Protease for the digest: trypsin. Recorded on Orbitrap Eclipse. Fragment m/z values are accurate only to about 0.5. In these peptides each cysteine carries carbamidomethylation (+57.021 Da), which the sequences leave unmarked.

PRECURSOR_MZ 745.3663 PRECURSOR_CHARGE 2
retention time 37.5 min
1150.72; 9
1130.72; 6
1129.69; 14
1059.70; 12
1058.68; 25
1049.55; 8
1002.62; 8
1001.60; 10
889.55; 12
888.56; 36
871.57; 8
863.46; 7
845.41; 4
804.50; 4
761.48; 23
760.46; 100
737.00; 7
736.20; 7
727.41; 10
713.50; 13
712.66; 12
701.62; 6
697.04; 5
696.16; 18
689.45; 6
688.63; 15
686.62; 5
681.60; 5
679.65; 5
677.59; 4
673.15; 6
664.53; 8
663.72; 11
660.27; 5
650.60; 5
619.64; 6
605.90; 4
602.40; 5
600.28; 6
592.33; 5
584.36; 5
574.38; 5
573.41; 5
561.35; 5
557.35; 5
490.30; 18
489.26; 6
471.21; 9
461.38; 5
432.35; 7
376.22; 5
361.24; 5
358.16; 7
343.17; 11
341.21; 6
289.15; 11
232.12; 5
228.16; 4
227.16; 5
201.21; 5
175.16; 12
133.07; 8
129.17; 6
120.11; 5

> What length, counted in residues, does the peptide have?
The peptide has 14 residues.

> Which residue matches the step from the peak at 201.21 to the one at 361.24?
Delta = 160.03; match: cysteine (C) with carbamidomethylation (residue mass 160.03).

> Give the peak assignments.
175.16 y1 | 201.21 b2 | 343.17 b3-H2O | 361.24 b3 | 461.38 a5 | 471.21 b5-H2O | 489.26 b5 | 584.36 b6-H2O | 592.33 y5 | 602.40 b6 | 713.50 b7-NH3 | 760.46 y7 | 761.48 y7 iso1 | 871.57 y8-NH3 | 888.56 y8 | 889.55 y8 iso1 | 1001.60 y9 | 1002.62 y9 iso1 | 1058.68 y10 | 1059.70 y10 iso1 | 1129.69 y11 | 1130.72 y11 iso1

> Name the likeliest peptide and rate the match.
LSCAGLQPACSAVR - near certain, 99%

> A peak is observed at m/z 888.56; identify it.
The peak at m/z 888.56 belongs to y8, i.e. the last 8 residues (QPACSAVR), charge 1+.